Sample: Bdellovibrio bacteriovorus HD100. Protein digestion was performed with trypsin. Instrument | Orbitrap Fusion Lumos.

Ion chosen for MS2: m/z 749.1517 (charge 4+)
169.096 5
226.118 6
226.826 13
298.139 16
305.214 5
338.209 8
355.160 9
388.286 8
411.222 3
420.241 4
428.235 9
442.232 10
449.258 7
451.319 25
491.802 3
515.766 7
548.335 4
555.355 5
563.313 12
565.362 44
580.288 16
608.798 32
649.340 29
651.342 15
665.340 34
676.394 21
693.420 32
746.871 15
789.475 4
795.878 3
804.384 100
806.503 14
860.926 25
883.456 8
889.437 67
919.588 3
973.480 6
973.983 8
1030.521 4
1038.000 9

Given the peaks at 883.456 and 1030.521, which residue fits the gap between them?
The gap equals 147.065 and corresponds to phenylalanine (F), which has a residue mass of 147.068.

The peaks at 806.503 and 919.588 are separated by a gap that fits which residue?
The spacing comes out at 113.085. That corresponds to leucine or isoleucine (L/I), residue mass 113.084.

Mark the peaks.
451.319 [y1], 565.362 [y2], 693.420 [y3], 806.503 [y4], 919.588 [y5], 649.340 [b3], 883.456 [b5], 442.232 [b5^2], 1030.521 [b6], 515.766 [b6^2], 580.288 [b7^2], 608.798 [b8^2], 665.340 [b9^2], 746.871 [b10^2], 804.384 [b11^2], 860.926 [b12^2], 889.437 [b13^2], 973.480 [b15^2], 1038.000 [b16^2], 548.335 [y2-NH3], 676.394 [y3-NH3], 789.475 [y4-NH3], 795.878 [b11-NH3^2], 169.096 [internal PA], 226.118 [internal GPA], 298.139 [internal PAE], 355.160 [internal GPAE], 411.222 [internal PAEL], 305.214 [whole tag], 973.983 [b15^2+i]

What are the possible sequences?
1. [TMTpro]-TENPHFEGIYDIGPAELLQNK[TMTpro] (0.99)

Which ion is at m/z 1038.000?
The peak at m/z 1038.000 is b16^2: the first 16 residues (TENPHFEGIYDIGPAE), charge 2+.

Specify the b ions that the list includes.
b3, b5, b6, b7, b8, b9, b10, b11, b12, b13, b15 and b16.

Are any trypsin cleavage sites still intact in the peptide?
The peptide contains none.